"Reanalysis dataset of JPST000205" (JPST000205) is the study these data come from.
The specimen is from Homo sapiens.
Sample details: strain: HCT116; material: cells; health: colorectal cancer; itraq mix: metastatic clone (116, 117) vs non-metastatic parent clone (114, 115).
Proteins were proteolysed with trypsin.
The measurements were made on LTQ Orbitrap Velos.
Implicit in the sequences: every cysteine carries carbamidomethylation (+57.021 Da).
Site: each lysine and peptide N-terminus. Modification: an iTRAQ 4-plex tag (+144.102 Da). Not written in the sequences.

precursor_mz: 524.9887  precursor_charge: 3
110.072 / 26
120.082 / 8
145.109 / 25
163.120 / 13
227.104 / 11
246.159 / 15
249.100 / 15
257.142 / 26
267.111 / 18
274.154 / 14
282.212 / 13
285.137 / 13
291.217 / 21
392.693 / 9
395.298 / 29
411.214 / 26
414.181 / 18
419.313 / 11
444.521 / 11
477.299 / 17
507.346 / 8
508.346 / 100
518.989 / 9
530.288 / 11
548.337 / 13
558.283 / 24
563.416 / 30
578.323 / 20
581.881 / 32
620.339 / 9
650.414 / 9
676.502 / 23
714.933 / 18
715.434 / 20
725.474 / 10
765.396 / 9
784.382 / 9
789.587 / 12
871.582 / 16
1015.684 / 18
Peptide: EHFPEILKK
Confidence in the match: 99%
Calculated mass: 1571.9401 Da
Precursor mass error: +2.7 ppm
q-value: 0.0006
Source protein: Melanoma-associated antigen B2 (MAGEB2, O15479)
Protein positions: 147-155
Protein's organism: Homo sapiens
Measured neutral mass: 1571.944 Da
Stretches of unproven order: P4-E5
Assigned peaks:
| m/z | ion |
|---|---|
| 291.22 | y1 |
| 563.42 | y2 |
| 282.21 | y2++ |
| 676.50 | y3 |
| 789.59 | y4 |
| 395.30 | y4++ |
| 1015.68 | y6 |
| 508.35 | y6++ |
| 581.88 | y7++ |
| 650.41 | y8++ |
| 274.15 | b1 |
| 411.21 | b2 |
| 558.28 | b3 |
| 784.38 | b5 |
| 392.69 | b5++ |
| 246.16 | a1 |
| 530.29 | a3 |
| 518.99 | parent-H2O+++ |
| 227.10 | PE internal |
| 257.14 | HF-CO internal |
| 285.14 | HF internal |
| 725.47 | PEILK internal |
| 110.07 | Imm-H |
| 120.08 | Imm-F |
| 145.11 | cleaved tag |